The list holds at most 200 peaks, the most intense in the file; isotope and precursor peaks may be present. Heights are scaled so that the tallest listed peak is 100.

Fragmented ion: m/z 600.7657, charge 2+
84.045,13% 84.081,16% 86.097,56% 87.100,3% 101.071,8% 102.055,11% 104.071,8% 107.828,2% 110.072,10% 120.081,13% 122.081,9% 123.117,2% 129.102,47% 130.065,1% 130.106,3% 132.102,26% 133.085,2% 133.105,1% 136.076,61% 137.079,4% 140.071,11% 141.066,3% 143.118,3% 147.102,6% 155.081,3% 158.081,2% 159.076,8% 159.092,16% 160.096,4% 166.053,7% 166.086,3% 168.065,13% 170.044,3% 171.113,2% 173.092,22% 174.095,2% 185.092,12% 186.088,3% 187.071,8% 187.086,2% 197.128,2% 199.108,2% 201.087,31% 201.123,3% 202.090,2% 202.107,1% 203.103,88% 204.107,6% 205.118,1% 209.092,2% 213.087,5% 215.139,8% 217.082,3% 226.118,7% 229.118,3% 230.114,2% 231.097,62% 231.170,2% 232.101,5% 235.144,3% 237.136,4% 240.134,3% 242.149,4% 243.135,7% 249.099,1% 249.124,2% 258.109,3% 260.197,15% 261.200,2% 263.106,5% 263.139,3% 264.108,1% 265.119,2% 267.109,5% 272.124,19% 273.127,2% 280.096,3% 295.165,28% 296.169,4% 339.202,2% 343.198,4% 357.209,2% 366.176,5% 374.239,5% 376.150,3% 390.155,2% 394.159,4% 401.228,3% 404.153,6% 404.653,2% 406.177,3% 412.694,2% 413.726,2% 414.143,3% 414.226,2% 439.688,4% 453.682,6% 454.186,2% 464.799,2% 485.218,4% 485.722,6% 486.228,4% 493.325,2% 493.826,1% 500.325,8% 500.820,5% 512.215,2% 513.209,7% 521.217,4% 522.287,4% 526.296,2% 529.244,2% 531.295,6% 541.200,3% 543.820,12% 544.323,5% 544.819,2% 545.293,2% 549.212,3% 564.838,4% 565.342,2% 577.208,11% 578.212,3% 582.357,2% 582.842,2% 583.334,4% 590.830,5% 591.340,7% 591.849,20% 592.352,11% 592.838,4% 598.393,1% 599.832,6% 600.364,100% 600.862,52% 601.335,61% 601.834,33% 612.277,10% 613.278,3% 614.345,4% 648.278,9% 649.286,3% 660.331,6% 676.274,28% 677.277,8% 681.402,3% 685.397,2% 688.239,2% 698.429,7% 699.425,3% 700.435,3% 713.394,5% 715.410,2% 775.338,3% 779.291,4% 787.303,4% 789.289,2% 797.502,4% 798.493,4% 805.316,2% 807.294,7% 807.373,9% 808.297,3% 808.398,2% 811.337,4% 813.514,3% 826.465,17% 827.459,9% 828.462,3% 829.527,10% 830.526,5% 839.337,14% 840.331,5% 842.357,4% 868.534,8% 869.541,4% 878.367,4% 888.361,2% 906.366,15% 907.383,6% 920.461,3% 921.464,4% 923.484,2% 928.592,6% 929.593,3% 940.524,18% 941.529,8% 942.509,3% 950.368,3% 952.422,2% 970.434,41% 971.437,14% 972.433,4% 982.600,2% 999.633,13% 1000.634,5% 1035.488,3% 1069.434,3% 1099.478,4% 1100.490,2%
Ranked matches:
1. TEYM[+15.9949]EHVYL (prob. 99%)
Monoisotopic mass: 1199.5169 Da
Share of listed intensity explained: 35%
Backbone bonds with an ion: 8 of 8
Protein: Oxysterol-binding protein-related protein 2 (OSBPL2, Q9H1P3)
Measured neutral mass: 1199.517 Da
Order taken from the database: none
Assignments: imm. E-H2O 84.045 | imm. L/I 86.097 | imm. L/I 13C 87.100 | imm. E 102.055 | imm. H 110.072 | y1 132.102 | y1 13C 133.105 | imm. Y 136.076 | imm. Y 13C 137.079 | a2 203.103 | a2 13C 204.107 | b2-H2O 213.087 | b2 231.097 | b2 13C 232.101 | y2 295.165 | y2 13C 296.169 | EHV internal 366.176 | b3-H2O 376.150 | b3 394.159 | b6^2 404.153 | b6^2 13C 404.653 | M[+15.9949]EH internal 414.143 | b7^2 453.682 | b7^2 13C 454.186 | y7^2 485.722 | y7^2 13C 486.228 | M[+15.9949]EHV internal 513.209 | EHVY internal 529.244 | y4 531.295 | b4 541.200 | YM[+15.9949]EH internal 577.208 | YM[+15.9949]EH internal 13C 578.212 | y5 660.331 | b6-H2O 789.289 | b6 807.294 | y6 807.373 | b6 13C 808.297 | a7 878.367 | b7-H2O 888.361 | b7 906.366 | y7-H2O 952.422 | y7 970.434 | y7 13C 971.437 | y7 13C2 972.433 | b8 1069.434 | y8 1099.478 | y8 13C 1100.490

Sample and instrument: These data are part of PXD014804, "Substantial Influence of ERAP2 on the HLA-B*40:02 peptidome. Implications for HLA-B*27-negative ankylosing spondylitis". In terms of species, the sample is from Homo sapiens. Sample conditions: strain: HMy2.C1R transfected with HLA-B*40:02; material: B lymphoblastoid cells; extract: HLA class I-bound peptides (W6/32 immunoaffinity, acid elution). Undigested sample; no protease applied. Spectra were acquired by HCD fragmentation; the instrument was Q Exactive.